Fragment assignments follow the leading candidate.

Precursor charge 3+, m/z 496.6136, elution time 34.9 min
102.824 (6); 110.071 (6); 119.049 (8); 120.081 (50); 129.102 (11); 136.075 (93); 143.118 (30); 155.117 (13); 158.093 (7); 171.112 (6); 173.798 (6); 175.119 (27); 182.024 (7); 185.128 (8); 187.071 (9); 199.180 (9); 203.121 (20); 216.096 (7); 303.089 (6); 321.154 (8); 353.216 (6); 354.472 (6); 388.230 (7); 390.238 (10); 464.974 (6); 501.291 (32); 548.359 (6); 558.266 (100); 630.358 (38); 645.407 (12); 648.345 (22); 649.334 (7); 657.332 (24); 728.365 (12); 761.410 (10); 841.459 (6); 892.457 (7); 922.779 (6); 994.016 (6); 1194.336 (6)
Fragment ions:
- 175.119: y1
- 558.266: y4
- 657.332: y5
- 728.365: y6
- 841.459: y7
- 158.093: y1-NH3
- 321.154: y2-NH3
- 353.216: b3-H2O
- 630.358: b5-NH3
- 648.345: b11-H2O++
- 143.118: internal-AV-CO
- 171.112: internal-AV
- 185.128: internal-LA
- 390.238: internal-LYL
- 136.075: imm. Y
Putative peptide: EKLYLLAVGYYR
Probability correct: 0.90
Other candidates: none close
Mods: none; Formula: C72H110N16O18; Error: +0.4 ppm; Intensity explained: 59%; Bond coverage: 5 of 11; Neutral mass: 1486.819 Da; Order taken from the database: E1-L5, G9-Y11

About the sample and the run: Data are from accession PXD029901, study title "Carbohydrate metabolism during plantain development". Species sampled: Musa AAB Group. Fruit pulp proteomes of two plantain banana cultivars were followed from bunch emergence to maturity to study starch and sugar synthesis and breakdown. Five plants per cultivar were sampled repeatedly, one fruit per plant, at successive weeks after bunch emergence (6 to 12 weeks analysed by proteomics), combined with metabolite quantification and flux modelling. Recorded for this sample: material: fruit pulp; extract: phenol extraction, ammonium acetate precipitation, tryptic digest. Peptides were generated by digestion with trypsin. Tandem mass spectra were obtained on Q Exactive.